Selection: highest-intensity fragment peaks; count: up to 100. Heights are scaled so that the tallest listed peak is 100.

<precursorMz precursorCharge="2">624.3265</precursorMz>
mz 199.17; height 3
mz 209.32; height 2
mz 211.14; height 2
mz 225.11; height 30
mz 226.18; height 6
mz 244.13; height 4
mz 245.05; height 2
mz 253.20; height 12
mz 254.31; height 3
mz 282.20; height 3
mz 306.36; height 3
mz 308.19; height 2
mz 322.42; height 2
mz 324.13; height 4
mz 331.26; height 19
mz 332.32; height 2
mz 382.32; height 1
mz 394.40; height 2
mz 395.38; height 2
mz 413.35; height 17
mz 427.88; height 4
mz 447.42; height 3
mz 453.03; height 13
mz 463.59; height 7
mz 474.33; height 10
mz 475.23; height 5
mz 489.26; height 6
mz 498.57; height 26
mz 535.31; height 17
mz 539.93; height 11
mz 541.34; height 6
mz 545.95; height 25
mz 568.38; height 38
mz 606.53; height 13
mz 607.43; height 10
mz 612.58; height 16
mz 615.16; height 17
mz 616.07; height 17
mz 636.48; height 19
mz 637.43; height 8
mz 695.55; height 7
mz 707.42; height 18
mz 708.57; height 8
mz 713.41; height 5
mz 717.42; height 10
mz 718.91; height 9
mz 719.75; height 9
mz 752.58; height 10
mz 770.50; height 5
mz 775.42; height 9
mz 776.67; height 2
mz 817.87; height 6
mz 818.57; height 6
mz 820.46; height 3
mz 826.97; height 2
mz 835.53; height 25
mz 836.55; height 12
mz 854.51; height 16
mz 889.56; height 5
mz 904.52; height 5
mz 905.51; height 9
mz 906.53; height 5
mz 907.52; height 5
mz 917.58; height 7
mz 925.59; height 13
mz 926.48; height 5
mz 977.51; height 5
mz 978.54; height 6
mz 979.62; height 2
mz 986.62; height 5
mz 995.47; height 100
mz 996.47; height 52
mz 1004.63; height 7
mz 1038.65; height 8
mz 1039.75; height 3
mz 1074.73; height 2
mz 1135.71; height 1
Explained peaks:
| m/z | ion |
|---|---|
| 244.13 | y2 |
| 331.26 | y3 |
| 535.31 | y5 |
| 636.48 | y6 |
| 707.42 | y7 |
| 835.53 | y8 |
| 995.47 | y9 |
| 498.57 | y9(2+) |
| 253.20 | b2 |
| 413.35 | b3 |
| 541.34 | b4 |
| 713.41 | b6 |
| 770.50 | b7 |
| 917.58 | b8 |
| 1004.63 | b9 |
| 977.51 | y9-18 |
| 978.54 | y9-17 |
| 545.95 | y10-18(2+) |
| 695.55 | b6-18 |
| 986.62 | b9-18 |
| 225.11 | a2 |
| 889.56 | a8 |
| 637.43 | y6 isotope |
| 708.57 | y7 isotope |
| 836.55 | y8 isotope |
| 979.62 | y9-17 isotope |
| 996.47 | y9 isotope |
Top candidate: [Delta:H(2)C(2)]-LIC[Carbamidomethyl]QATGFSPK (85%) / something unlisted (15%)
Mods: an acetaldehyde adduct on the N-terminus and carbamidomethylation on C3 | Intensity explained: 57% | Cleavages seen: 8 of 10 | Precursor neutral mass: 1246.638 Da

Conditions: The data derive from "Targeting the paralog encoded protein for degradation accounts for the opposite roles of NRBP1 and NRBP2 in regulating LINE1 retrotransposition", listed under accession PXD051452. The biological source of the sample is Homo sapiens. Protein cleavage by trypsin. Fragments were measured at unit resolution, so match them within 0.5 m/z.